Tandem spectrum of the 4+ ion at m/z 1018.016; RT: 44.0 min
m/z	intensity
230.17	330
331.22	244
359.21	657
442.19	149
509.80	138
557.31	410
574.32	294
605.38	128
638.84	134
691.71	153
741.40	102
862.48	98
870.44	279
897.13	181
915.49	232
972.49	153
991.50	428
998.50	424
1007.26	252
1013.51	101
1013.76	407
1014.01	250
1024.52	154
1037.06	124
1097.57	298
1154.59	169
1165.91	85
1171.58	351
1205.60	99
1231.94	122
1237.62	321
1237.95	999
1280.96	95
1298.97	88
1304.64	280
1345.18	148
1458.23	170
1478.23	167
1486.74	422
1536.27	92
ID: [TMT6plex]-EPTPSEQVGPEGSGSAAGESRPILTEEERQEQTK[TMT6plex]
Conf.: fairly confident
Other possibilities: n/a
Modified residues: a TMT 6/10/11-plex tag on the N-terminus and a TMT 6/10/11-plex tag on K34
Theoretical neutral mass: 4068.0289 Da
Matched intensity: 89%
Bond coverage: 15 of 33
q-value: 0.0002
Source protein: UBX domain-containing protein 1 (Ubxn1, Q922Y1)
Order taken from the database: P2-T3, P4-S5, P10-E11, G12-E19, S20-R21, P22-E26, Q30-E31, Q32-K34
Fragment annotation: {"tag ion": 230.17, "a1": 331.22, "b1": 359.21, "int PSEQ": 442.19, "y6 2+": 509.80, "b3": 557.31, "y7 2+": 574.32, "y3": 605.38, "y8 2+": 638.84, "y15 3+": 691.71, "b5": 741.40, "y5": 862.48, "b6": 870.44, "y23 3+": 897.13, "y13 2+": 915.49, "y25 3+": 972.49, "y26 3+": 991.50, "b7": 998.50, "prec-H2O 4+": 1013.51, "prec-NH3 4+": 1013.76, "prec-NH3 4+ 13C": 1014.01, "y27 3+": 1024.52, "y15 2+": 1037.06, "b8": 1097.57, "b9": 1154.59, "y31 3+": 1171.58, "y33 3+": 1237.62, "y33 3+ 13C": 1237.95, "y23 2+": 1345.18, "y25 2+": 1458.23, "y26-NH3 2+": 1478.23, "y26 2+": 1486.74, "y27 2+": 1536.27}

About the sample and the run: The material is from Mus musculus. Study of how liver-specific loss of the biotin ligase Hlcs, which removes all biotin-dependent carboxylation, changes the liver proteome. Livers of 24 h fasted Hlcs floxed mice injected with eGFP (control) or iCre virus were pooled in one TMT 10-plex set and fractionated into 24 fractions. Experimental condition: run type: fraction series; material: liver; genotype: Hlcs floxed; time: 24 h fasted; tmt mix: eGFP-injected control and iCre-injected Hlcs liver knockout; fraction: 5. The proteins underwent trypsin digestion. Instrument and fragmentation method: Orbitrap Fusion Lumos, HCD.